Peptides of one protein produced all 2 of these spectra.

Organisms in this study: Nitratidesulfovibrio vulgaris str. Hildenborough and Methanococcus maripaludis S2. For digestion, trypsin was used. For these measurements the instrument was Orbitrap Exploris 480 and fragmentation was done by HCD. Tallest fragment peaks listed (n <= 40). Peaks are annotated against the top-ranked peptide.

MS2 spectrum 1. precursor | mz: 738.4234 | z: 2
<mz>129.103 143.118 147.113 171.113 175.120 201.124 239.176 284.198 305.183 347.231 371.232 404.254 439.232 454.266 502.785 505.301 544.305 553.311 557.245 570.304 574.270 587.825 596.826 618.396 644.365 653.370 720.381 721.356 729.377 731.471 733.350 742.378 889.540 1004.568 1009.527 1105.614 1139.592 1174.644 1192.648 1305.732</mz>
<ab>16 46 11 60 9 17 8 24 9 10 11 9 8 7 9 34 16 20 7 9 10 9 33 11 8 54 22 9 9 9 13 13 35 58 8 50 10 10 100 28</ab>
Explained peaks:
y11 1192.648
b2 171.113
y9 1004.568
y12^2 653.370
y10 1105.614
a2 143.118
y8 889.540
y4 505.301
y11^2 596.826
y12 1305.732
b3 284.198
y10^2 553.311
int IS 201.124
y10-H2O^2 544.305
y1-H2O 129.103
y1 147.113
b4 371.232
y11-H2O 1174.644
y9^2 502.785
y3 404.254
y11-H2O^2 587.825
y6 731.471
y12-H2O^2 644.365
b5-H2O 454.266
Best candidate: AVISTN(deam)GTLITKEK
Posterior probability: 0.99

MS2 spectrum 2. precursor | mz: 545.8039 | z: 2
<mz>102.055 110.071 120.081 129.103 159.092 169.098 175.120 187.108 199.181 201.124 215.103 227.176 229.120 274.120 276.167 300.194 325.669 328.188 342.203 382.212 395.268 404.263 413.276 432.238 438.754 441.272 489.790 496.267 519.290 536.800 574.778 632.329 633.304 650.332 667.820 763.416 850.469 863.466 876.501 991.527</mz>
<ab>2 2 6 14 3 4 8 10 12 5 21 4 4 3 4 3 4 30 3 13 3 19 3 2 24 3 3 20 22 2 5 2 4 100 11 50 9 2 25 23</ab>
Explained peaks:
y5 650.332
y6 763.416
b3 328.188
y7 876.501
y7^2 438.754
y8 991.527
y4 519.290
b2 215.103
y8^2 496.267
y3 404.263
y6^2 382.212
int LI-CO 199.181
a2 187.108
y1 175.120
int DL-CO 201.124
int DL 229.120
y5-NH3 633.304
y2 276.167
int LI 227.176
y5^2 325.669
a4 413.276
b4 441.272
a3 300.194
int DLI 342.203
prec-H2O^2 536.800
Best candidate: VDLIMDKTR
Posterior probability: 0.99

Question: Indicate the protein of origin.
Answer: Pre-heme d1 synthase (DVU_0857, Q72DS2, Nitratidesulfovibrio vulgaris).

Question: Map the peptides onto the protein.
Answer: AVISTNGTLITKEK (117-130), VDLIMDKTR (237-245).

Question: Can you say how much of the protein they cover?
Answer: Coverage: 23 of 393 residues, 6%.